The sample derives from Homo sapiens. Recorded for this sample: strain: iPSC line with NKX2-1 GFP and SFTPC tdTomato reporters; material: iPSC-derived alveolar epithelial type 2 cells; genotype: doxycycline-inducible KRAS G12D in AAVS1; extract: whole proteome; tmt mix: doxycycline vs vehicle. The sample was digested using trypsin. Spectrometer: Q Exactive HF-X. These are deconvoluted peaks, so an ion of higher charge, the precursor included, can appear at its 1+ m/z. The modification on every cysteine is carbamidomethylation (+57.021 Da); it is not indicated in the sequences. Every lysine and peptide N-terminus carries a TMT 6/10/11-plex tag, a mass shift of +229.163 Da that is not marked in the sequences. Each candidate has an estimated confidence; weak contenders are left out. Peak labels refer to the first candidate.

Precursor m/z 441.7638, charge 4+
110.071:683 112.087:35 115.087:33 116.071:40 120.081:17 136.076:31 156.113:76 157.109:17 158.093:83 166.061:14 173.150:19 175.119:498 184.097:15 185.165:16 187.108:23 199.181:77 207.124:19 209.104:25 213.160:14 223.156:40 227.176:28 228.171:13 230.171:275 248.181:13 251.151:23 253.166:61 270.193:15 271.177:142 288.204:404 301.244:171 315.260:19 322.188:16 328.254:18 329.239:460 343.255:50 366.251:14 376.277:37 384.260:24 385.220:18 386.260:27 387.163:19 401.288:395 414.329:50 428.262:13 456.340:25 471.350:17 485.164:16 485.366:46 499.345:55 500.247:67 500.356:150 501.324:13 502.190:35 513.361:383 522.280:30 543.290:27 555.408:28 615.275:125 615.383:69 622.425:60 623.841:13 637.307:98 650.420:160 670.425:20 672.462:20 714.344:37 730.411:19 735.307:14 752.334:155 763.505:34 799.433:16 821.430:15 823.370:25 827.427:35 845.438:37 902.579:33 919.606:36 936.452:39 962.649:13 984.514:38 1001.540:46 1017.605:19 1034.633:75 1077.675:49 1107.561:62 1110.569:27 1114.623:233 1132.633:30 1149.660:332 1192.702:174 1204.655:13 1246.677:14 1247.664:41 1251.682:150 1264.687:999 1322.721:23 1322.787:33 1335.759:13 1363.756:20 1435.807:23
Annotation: 175.119 is y1 +R | 288.204 is y2 +I | 401.288 is y3 +I | 500.356 is y4 +V | 615.383 is y5 +D | 730.411 is y6 +D | 845.438 is y7 +D | 1001.540 is y8 +R | 1114.623 is y9 +I | 1251.682 is y10 +H | 1322.721 is y11 +A | 1435.807 is y12 +L | 329.239 is b1 +V | 513.361 is b3 +LA | 650.420 is b4 +H | 763.505 is b5 +I | 919.606 is b6 +R | 1034.633 is b7 +D | 1149.660 is b8 +D | 1264.687 is b9 +D | 1363.756 is b10 +V | 157.109 is y1-H2O | 158.093 is y1-NH3 | 270.193 is y2-H2O | 271.177 is y2-NH3 | 384.260 is y3-NH3 | 827.427 is y7-H2O | 984.514 is y8-NH3 | 902.579 is b6-NH3 | 1017.605 is b7-NH3 | 1132.633 is b8-NH3 | 1246.677 is b9-H2O | 1247.664 is b9-NH3 | 623.841 is b9-H2O^2 | 301.244 is a1 | 414.329 is a2 | 485.366 is a3 | 622.425 is a4 | 1335.759 is a10 | 185.165 is int(VI-CO) | 199.181 is int(II-CO) | 209.104 is int(AH) | 213.160 is int(VI) | 223.156 is int(HI-CO) | 227.176 is int(II) | 251.151 is int(HI) | 322.188 is int(LAH) | 385.220 is int(IRD) | 387.163 is int(RDD) | 500.247 is int(IRDD) | 502.190 is int(RDDD) | 522.280 is int(HIRD) | 110.071 is imm. H | 112.087 is imm. R-NH3 | 230.171 is whole tag
Ranked matches:
#1 VLAHIRDDDVIIR: 99%
Mods: only the fixed ones
Calculated monoisotopic mass: 1763.0257 Da
Precursor error: +0.2 ppm
Explained intensity: 80%
Organism: Homo sapiens
Precursor neutral mass: 1763.026 Da